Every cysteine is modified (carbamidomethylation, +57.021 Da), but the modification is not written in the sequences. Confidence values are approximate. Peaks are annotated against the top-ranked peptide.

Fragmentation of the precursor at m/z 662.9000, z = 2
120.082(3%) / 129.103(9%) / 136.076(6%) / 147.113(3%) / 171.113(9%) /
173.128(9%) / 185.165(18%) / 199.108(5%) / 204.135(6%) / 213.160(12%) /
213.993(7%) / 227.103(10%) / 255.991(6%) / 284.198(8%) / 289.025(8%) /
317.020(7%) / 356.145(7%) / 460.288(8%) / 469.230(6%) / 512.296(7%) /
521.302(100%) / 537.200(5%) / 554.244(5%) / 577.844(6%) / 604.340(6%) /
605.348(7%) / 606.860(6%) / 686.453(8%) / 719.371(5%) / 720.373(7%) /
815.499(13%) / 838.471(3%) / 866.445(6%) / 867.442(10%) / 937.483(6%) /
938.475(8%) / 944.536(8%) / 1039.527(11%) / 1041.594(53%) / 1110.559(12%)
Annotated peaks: y1-H2O 129.103, y1 147.113, b2 171.113, internal-PE-CO 199.108, y2 204.135, internal-PE 227.103, b3 284.198, internal-PEE 356.145, y4 460.288, internal-LPEE 469.230, y9-H2O++ 512.296, y9++ 521.302, y10++ 577.844, y6 686.453, y7 815.499, y8 944.536, y9 1041.594
Assignment: IGLPEELIQKGK
P(correct): 0.99
Modified residues: none | Formula: C60H105N15O18 | Precursor error: +7.0 ppm | Matched intensity: 61% | Backbone bonds with an ion: 8 of 11 | Organism: Homo sapiens

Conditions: Sample organism: Homo sapiens. Which fragmentation method? HCD.